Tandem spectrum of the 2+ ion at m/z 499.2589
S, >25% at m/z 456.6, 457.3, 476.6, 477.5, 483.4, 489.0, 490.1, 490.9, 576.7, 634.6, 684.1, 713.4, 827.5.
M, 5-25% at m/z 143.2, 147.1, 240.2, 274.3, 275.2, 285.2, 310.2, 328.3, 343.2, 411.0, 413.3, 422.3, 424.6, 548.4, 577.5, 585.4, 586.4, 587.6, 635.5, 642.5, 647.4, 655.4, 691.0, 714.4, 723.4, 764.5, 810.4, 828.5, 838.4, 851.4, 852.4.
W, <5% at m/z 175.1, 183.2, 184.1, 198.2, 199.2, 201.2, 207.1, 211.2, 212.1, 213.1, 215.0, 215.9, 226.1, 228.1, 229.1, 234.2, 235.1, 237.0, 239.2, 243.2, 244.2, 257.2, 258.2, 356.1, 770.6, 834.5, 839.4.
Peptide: (cam)-LNQYFQK
Match confidence: high
Modified residues: carbamidomethylation on the N-terminus | Molecular formula: C46H68N12O13 | Precursor mass error: +0.4 ppm | Explained intensity: 24% | Bonds covered: 6 of 6 | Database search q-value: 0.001
Ion assignments: y1 147.1, y2 275.2, y3 422.3, y4 585.4, y5 713.4, y6 827.5, b2 285.2, b3 413.3, b5 723.4, b6 851.4, y2-NH3 258.2, y6-NH3 810.4, b6-NH3 834.5, a1 143.2, y4 isotope 586.4, y5 isotope 714.4, y6 isotope 828.5, b6 isotope 852.4

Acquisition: Organisms in this study: Homo sapiens and Mus musculus. Sample details: method: CID, ion trap MS/MS peak list (MaxQuant). Peptides were generated by digestion with trypsin. Fragment masses are of low resolution, good to about 0.5 m/z.